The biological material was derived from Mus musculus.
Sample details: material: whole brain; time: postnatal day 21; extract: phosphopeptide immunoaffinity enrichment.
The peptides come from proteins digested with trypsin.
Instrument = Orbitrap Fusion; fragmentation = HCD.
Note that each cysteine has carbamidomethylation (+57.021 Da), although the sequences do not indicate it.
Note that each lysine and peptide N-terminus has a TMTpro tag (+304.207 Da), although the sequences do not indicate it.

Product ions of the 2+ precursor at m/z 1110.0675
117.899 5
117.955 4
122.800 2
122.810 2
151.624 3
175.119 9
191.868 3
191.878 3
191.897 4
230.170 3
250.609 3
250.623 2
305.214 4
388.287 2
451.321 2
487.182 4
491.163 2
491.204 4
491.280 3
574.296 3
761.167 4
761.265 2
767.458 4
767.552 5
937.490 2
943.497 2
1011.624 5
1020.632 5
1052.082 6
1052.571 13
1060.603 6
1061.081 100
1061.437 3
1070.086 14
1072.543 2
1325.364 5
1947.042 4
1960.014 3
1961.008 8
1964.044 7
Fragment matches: 175.119 y1 +R | 574.296 y5 | 943.497 y8 +QLQ | 1072.543 y9 +E | 1947.042 b12-H3PO4 | 1061.081 precursor-H3PO4++ | 305.214 whole tag
What it could be:
  S(+79.97)NEKEQLQGLNDR, good
Monoisotopic mass: 2218.1240 Da
Intensity explained: 46%
Backbone bonds with an ion: 4 of 12
Source protein: Neurofilament medium polypeptide (Nefm, P08553)
Location: 97-109
Observed mass: 2218.120 Da